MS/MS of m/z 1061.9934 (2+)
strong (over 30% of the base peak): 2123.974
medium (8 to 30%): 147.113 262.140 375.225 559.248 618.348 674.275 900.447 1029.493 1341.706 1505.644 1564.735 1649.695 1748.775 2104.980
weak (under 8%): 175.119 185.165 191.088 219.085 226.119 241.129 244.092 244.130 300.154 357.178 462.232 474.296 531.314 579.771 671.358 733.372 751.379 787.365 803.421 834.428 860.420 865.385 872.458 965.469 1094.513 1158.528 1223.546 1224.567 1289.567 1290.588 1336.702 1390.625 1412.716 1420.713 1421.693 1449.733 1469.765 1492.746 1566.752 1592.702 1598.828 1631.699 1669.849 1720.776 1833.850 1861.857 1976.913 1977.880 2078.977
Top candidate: TREGN[Deamidated]DLIEEMTDSGVIDK
Reliability: 0.98
Chemical formula: C86H143N23O37S
Precursor error: -0.6 ppm
Share of listed intensity explained: 56%
Protein: ATP synthase subunit beta (atpD, A0ABY3YZ45)
Position in protein: 200-218
Species: Streptomyces rimosus
Precursor neutral mass: 2121.972 Da
Residues whose order the peaks leave open: T1-N5
Marked peaks:
ion	m/z
y1+	147.113
b2-NH3+	241.129
y2-H2O+	244.130
y2+	262.140
y3+	375.225
y4+	474.296
y5+	531.314
b5+	559.248
b10++	579.771
y6+	618.348
b6+	674.275
y7+	733.372
b7+	787.365
y8+	834.428
b8+	900.447
y9+	965.469
b9+	1029.493
y10+	1094.513
b10+	1158.528
y11+	1223.546
b11+	1289.567
b12+	1390.625
y13+	1449.733
b13+	1505.644
y14+	1564.735
b14+	1592.702
b15-H2O+	1631.699
b15+	1649.695
a16+	1720.776
b16+	1748.775
a17+	1833.850
b17+	1861.857
b18+	1976.913

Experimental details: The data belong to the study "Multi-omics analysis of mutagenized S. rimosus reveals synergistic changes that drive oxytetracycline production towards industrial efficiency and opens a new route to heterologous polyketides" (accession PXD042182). The sample originates from Streptomyces rimosus subsp. rimosus. Experimental condition: material: cells. The protein sample was treated with trypsin for digestion. The instrument used was Q Exactive HF. These are deconvoluted peaks, so an ion of higher charge, the precursor included, can appear at its 1+ m/z.